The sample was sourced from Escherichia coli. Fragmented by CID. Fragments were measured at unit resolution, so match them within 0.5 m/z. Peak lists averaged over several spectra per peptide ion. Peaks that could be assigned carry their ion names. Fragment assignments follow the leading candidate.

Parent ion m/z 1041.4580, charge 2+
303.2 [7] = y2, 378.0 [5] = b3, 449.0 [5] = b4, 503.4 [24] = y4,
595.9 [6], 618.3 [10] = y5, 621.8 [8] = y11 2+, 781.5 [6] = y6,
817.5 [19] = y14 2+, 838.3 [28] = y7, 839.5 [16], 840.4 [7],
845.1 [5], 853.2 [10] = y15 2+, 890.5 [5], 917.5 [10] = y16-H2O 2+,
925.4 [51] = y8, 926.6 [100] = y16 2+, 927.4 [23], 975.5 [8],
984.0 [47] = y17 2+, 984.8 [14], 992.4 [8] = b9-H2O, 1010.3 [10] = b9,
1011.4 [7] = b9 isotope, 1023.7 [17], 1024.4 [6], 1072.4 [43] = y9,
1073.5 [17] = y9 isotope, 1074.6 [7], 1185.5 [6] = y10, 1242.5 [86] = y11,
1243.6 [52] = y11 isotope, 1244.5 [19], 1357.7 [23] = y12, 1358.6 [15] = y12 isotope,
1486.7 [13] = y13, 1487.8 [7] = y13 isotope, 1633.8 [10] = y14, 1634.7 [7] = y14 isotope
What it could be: {"DDFAFEDGLFSGYDAEKR": "confident, 99%"}
Mods: none
Elemental formula: C93H128N22O33
Theoretical neutral mass: 2080.9014 Da
Matched intensity: 83%
Cleavages seen: 15 of 17